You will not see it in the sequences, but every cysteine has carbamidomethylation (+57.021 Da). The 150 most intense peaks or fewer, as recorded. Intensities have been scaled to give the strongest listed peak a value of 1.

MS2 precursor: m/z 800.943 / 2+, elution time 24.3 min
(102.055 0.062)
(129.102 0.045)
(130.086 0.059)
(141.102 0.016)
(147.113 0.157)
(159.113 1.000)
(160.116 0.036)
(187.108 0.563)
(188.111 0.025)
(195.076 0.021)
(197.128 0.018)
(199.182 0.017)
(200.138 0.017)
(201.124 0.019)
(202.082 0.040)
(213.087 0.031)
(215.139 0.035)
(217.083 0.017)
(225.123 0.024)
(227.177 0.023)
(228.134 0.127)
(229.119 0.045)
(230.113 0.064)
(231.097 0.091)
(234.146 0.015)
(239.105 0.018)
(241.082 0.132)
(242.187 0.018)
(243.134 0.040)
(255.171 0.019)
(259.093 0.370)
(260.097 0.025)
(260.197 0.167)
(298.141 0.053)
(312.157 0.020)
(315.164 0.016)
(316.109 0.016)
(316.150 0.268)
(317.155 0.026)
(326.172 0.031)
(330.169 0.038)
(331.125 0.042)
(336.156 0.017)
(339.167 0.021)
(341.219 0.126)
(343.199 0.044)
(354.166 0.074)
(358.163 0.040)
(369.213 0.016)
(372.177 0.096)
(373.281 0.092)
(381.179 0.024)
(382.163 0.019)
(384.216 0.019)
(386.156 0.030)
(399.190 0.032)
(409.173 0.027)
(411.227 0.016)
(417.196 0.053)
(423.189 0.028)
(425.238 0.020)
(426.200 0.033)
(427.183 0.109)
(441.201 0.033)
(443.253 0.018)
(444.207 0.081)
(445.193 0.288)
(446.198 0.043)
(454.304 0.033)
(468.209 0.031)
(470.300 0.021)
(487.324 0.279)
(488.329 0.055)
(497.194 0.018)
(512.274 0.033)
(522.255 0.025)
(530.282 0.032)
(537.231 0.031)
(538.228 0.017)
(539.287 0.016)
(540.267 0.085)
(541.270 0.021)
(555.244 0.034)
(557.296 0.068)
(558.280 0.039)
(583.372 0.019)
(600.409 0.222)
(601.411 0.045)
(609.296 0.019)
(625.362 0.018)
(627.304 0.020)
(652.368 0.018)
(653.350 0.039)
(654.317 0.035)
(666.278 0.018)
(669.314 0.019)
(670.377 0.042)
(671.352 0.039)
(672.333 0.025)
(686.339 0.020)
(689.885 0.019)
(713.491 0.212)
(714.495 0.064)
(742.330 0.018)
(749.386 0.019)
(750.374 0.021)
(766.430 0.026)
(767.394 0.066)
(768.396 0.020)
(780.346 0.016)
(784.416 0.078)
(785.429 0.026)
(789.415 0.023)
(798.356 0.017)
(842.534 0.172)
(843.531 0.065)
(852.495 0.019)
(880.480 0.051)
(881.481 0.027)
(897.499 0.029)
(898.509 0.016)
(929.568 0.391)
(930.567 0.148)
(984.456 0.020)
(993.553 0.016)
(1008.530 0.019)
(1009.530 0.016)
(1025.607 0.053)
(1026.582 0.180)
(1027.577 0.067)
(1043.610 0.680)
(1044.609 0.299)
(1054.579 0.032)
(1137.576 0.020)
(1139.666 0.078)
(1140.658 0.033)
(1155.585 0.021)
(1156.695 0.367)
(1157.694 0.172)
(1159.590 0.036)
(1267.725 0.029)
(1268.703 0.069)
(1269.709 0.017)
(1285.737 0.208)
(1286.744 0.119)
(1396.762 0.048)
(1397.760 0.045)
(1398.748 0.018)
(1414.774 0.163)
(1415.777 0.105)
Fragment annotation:
mz,ion
147.113,y1+ +K
260.197,y2+ +L
373.281,y3+ +L
487.324,y4+ +N
600.409,y5+ +L
713.491,y6+ +L
842.534,y7+ +E
929.568,y8+ +S
1043.610,y9+ +N
1156.695,y10+ +L
1285.737,y11+ +E
1414.774,y12+ +E
187.108,b2+ +SV
316.150,b3+ +E
445.193,b4+ +E
558.280,b5+ +L
129.102,y1-H2O+
130.086,y1-NH3+
242.187,y2-H2O+
470.300,y4-NH3+
1025.607,y9-H2O+
1026.582,y9-NH3+
1139.666,y10-NH3+
1267.725,y11-H2O+
1268.703,y11-NH3+
1396.762,y12-H2O+
298.141,b3-H2O+
427.183,b4-H2O+
540.267,b5-H2O+
742.330,b7-NH3+
984.456,b9-NH3+
159.113,a2+
417.196,a4+
530.282,a5+
199.182,internal LL-CO
201.124,internal VE-CO
202.082,internal NS
215.139,internal EL-CO
217.083,internal SE
225.123,internal EL-H2O
227.177,internal LL
229.119,internal VE
231.097,internal EE-CO
241.082,internal EE-H2O
243.134,internal EL
259.093,internal EE
312.157,internal SEL-H2O
330.169,internal SEL
331.125,internal NSE
341.219,internal LLN
354.166,internal EEL-H2O
358.163,internal VEE
372.177,internal EEL
443.253,internal SELL
454.304,internal LLNL
102.055,imm. E
160.116,a2+ isotope
188.111,b2+ isotope
260.097,internal EE isotope
317.155,b3+ isotope
446.198,b4+ isotope
488.329,y4+ isotope
541.270,b5-H2O+ isotope
601.411,y5+ isotope
714.495,y6+ isotope
843.531,y7+ isotope
930.567,y8+ isotope
1027.577,y9-NH3+ isotope
1044.609,y9+ isotope
1157.694,y10+ isotope
1269.709,y11-NH3+ isotope
1286.744,y11+ isotope
1397.760,y12-H2O+ isotope
1415.777,y12+ isotope
Peptide call: SVEELNSELLNLLK
Reliability: 99%
Modified residues: none
Formula: C70H121N17O25
Theoretical neutral mass: 1599.8720 Da
Matched intensity: 81%
Backbone bonds with an ion: 12 of 13
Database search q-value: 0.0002
Protein: Large ribosomal subunit protein uL29 (rpmC, Q9KNZ2)
Location: 10-23
Organism: Vibrio cholerae
Stretches of unproven order: S1-V2
Looks chimeric with: GLGSELTAQLEALAPK [z=2] - b3+ 228.134, b4+ 315.164, b5+ 444.207, b6+ 557.296

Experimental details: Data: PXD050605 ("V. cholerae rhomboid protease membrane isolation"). Taxonomy: Vibrio cholerae O1 biovar El Tor str. N16961. Recorded for this sample: strain: N16961; material: membrane fraction; fraction: gel band 10. The peptides result from digestion with trypsin. Spectrometer: Orbitrap Fusion Lumos.